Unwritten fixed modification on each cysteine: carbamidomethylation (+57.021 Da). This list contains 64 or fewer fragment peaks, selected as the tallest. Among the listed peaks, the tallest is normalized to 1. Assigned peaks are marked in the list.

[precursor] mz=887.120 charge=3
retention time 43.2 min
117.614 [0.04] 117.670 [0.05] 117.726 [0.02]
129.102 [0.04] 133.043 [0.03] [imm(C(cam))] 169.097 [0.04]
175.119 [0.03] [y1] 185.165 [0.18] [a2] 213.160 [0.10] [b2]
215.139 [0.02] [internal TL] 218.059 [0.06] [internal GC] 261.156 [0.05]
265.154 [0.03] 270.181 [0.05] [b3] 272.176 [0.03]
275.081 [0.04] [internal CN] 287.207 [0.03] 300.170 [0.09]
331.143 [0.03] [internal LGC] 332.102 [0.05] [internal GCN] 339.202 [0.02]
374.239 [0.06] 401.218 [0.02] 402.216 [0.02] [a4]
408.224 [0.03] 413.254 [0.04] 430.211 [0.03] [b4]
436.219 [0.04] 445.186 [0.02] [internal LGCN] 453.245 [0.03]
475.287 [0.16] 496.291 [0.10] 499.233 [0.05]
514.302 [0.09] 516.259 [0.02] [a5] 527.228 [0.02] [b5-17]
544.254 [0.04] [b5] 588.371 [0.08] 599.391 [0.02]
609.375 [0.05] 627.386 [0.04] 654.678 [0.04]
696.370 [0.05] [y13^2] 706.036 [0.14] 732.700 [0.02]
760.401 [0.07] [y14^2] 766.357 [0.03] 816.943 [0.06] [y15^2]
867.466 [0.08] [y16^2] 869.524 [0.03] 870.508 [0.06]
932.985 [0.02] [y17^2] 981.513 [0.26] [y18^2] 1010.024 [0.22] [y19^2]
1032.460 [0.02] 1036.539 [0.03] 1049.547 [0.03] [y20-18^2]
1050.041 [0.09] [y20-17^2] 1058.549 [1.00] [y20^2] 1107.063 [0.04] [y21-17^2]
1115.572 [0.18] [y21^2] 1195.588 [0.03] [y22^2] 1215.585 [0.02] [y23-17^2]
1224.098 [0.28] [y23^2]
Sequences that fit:
1. VLGCNPGPMTLQGTNTYLVGTGPRR	99%
Modifications: only the fixed ones; Molecular formula: C113H187N35O35S2; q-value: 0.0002; Protein: Endoribonuclease LACTB2 (LACTB2, Q53H82); Position in protein: 18-42; Organism: Homo sapiens; Residues whose order the peaks leave open: V1-L2, G13-R24

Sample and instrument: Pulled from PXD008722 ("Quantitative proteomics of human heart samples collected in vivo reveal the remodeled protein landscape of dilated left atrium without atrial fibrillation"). The sample under study is from Homo sapiens. Sample conditions: material: right atrium biopsy; clinical group: mitral valve regurgitation; fraction: 6. Peptides were generated by digestion with trypsin. Precursors were fragmented using HCD; instrument: Q Exactive.